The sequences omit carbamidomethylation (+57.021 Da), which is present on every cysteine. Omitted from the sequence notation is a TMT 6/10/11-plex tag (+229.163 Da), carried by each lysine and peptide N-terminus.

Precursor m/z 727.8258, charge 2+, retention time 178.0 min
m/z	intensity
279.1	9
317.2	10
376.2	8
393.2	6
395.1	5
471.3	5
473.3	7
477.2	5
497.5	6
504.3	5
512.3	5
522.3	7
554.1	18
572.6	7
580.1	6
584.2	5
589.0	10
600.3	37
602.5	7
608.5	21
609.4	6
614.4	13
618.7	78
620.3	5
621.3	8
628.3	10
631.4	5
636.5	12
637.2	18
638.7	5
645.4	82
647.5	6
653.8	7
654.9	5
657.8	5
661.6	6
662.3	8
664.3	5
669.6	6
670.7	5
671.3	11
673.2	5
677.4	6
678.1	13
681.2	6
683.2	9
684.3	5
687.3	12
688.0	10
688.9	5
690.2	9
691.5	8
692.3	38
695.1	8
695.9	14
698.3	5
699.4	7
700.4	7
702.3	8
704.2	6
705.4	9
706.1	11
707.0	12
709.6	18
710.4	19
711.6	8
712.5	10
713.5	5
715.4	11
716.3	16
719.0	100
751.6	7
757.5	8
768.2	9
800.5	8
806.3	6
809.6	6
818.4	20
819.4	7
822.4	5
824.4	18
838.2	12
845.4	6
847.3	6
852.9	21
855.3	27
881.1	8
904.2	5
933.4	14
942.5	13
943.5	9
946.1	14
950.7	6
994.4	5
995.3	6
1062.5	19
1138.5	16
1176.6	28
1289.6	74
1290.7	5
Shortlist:
#1 SPWSMDENLM[+15.9949]	0.99
Modifications: oxidation on M10; Monoisotopic mass: 1453.6420 Da; Mass error: -3.4 ppm; Bonds covered: 8 of 9; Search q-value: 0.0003; From protein: Argininosuccinate synthase (Ass1, P09034); Species: Rattus norvegicus; Termini: one end was not made by the enzyme; Residues whose order the peaks leave open: P2-W3
Labelled peaks:
719.0 → parent-H2O++
1289.6 → b9
600.3 → b3
1176.6 → b8
855.3 → y7
818.4 → b5
1062.5 → b7
637.2 → y5
1138.5 → y9
933.4 → b6
687.3 → b4
317.2 → b1
768.2 → y6
279.1 → y2
800.5 → b5-H2O
376.2 → y3-NH3
819.4 → b5 13C
522.3 → y4
393.2 → y3
1290.7 → b9 13C

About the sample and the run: The biological source of the sample is Rattus norvegicus. Recorded for this sample: strain: Han Wistar (RjHan:WI); time: 12 weeks on diet; diet: CDAA and CSAA animals mixed in one TMT plex. Digestion of the proteins employed trypsin. Instrument and fragmentation method: Orbitrap Fusion Lumos, CID. Fragments were measured at unit resolution, so match them within 0.5 m/z.